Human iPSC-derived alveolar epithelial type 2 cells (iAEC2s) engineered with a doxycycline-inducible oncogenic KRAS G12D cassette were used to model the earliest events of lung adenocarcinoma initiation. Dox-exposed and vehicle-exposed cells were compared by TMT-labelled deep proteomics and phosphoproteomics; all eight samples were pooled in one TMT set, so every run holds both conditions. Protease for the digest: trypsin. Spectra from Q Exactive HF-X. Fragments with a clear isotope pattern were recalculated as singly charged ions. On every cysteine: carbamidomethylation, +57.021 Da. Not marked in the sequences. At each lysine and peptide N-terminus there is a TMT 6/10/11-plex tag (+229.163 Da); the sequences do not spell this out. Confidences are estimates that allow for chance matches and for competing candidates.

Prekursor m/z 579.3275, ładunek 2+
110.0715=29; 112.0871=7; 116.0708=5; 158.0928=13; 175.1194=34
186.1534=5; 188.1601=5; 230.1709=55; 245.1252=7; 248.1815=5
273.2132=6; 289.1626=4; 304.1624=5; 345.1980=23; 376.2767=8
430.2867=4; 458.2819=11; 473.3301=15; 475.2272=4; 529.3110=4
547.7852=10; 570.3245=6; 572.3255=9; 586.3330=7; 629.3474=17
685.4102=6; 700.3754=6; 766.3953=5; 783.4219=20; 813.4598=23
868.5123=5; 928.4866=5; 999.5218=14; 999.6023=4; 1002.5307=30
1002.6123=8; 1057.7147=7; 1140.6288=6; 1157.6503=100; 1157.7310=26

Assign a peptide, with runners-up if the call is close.
DLNGPGLSR, confident

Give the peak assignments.
112.0871 [imm(R-NH3)] | 158.0928 [y1-NH3] | 175.1194 [y1] | 230.1709 [cleaved tag] | 245.1252 [y2-NH3] | 345.1980 [b1] | 430.2867 [a2] | 458.2819 [b2] | 529.3110 [y5] | 570.3245 [parent-H2O^2] | 572.3255 [b3] | 586.3330 [y6] | 629.3474 [b4] | 700.3754 [y7] | 766.3953 [b6-NH3] | 783.4219 [b6] | 813.4598 [y8] | 1157.6503 [parent]

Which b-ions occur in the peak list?
b1, b2, b3, b4 and b6.

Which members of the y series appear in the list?
y1, y5, y6, y7 and y8.

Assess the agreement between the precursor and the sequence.
That is an error of +0.1 ppm, since the calculated m/z is 579.3274.